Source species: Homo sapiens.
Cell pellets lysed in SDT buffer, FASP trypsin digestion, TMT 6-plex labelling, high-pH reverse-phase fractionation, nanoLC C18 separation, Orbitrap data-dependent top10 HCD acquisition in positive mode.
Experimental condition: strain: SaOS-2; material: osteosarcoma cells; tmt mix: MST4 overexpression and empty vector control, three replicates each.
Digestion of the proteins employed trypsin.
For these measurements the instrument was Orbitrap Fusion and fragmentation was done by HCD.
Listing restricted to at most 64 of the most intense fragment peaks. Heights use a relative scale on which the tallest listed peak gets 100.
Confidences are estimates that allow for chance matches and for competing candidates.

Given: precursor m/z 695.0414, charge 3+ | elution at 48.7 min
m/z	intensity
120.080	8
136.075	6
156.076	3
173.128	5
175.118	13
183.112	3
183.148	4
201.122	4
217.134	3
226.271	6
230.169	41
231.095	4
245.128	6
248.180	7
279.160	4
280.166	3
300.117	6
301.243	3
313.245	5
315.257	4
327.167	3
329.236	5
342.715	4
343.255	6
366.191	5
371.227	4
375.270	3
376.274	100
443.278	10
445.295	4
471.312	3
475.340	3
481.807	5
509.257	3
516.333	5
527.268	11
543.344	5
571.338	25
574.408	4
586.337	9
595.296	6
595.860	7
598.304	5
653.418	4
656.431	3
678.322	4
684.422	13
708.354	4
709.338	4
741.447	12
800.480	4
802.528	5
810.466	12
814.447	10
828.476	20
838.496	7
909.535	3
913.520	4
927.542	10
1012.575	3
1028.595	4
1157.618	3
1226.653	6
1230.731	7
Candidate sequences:
#1 [TMT6plex]-VNQIGSVTESLQAC[Trioxidation]K[TMT6plex] 0.60
#2 [TMT6plex]-VNQIGSVTESIQAC[Trioxidation]K[TMT6plex] 0.25
Precursor neutral mass: 2082.102 Da
Interpreted peaks (first sequence):
mz,ion
173.128,int VT-28
183.112,int VT-18
201.122,int VT
230.169,intact tag
231.095,int TE
301.243,a1
329.236,b1
376.274,y1
443.278,b2
509.257,y2-18
527.268,y2
543.344,a3
571.338,b3
598.304,y3
656.431,a4
684.422,b4
708.354,y4-18
709.338,y4-17
741.447,b5
800.480,a6
810.466,b6-18
828.476,b6
909.535,b7-18
927.542,b7
1028.595,b8
1226.653,b10-18